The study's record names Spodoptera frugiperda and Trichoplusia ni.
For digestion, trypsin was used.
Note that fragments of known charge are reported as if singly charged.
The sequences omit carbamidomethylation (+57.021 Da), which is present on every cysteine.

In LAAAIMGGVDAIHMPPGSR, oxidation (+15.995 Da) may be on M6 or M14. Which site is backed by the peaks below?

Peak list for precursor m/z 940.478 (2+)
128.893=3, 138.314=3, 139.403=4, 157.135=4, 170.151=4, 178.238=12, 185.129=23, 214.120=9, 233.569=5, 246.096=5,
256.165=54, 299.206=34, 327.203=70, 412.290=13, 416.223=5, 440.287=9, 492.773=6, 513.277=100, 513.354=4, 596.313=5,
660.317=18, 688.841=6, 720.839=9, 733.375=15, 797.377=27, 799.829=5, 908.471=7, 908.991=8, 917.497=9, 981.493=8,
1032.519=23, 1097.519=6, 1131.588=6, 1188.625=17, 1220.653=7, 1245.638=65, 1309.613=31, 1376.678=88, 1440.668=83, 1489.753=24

y6+ at 660.317, y7+ at 797.377 and y13+ at 1309.613 can be explained by M14 but not by M6. It is on M14, making the peptide LAAAIMGGVDAIHM[Oxidation]PPGSR.

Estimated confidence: 99%
Explained peaks: 513.277 -> y5+, 1376.678 -> y14-CH4SO+, 1440.668 -> y14+, 327.203 -> b4+, 1245.638 -> y13-CH4SO+, 256.165 -> b3+, 299.206 -> a4+, 1309.613 -> y13+, 797.377 -> y7+, 1489.753 -> y15-CH4SO+, 1032.519 -> y10-CH4SO+, 185.129 -> b2+, 660.317 -> y6+, 733.375 -> y7-CH4SO+, 412.290 -> a5+, 917.497 -> y9-CH4SO+, 440.287 -> b5+, 214.120 -> internal-AAA, 720.839 -> y14++, 981.493 -> y9+, 1220.653 -> b13+, 1131.588 -> y11-CH4SO+, 688.841 -> y14-CH4SO++, 416.223 -> y4+, 596.313 -> y6-CH4SO+, 157.135 -> a2+